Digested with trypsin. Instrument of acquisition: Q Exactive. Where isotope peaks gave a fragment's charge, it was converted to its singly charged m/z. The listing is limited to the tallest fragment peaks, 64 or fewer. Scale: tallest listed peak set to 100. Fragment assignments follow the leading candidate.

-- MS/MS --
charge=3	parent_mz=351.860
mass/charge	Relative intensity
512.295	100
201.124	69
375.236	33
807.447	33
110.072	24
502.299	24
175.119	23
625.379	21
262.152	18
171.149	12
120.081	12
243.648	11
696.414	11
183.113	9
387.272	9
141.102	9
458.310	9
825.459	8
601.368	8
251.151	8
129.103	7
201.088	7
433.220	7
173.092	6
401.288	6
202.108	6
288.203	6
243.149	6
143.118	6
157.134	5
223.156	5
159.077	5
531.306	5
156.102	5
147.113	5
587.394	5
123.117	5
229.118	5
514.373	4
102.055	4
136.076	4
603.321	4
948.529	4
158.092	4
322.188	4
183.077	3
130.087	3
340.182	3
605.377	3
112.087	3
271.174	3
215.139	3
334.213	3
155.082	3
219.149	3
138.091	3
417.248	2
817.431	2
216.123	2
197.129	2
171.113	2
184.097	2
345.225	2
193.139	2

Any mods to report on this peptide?
None to report.

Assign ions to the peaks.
{"y(1) +R": 175.119, "y(2) +S": 262.152, "y(3) +I": 375.236, "y(4) +H": 512.295, "y(5) +I": 625.379, "y(6) +A": 696.414, "y(7) +E": 825.459, "b(2) +DL": 229.118, "y(1)-17": 158.092, "y(7)-18": 807.447, "a(2)": 201.124, "int. EA-28": 173.092, "int. EA-18": 183.077, "int. EA": 201.088, "int. IH-28": 223.156, "int. IH": 251.151, "int. AIH": 322.188, "immonium E": 102.055, "immonium H": 110.072, "immonium R-17": 112.087}

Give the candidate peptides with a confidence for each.
* DLEAIHISR | 99%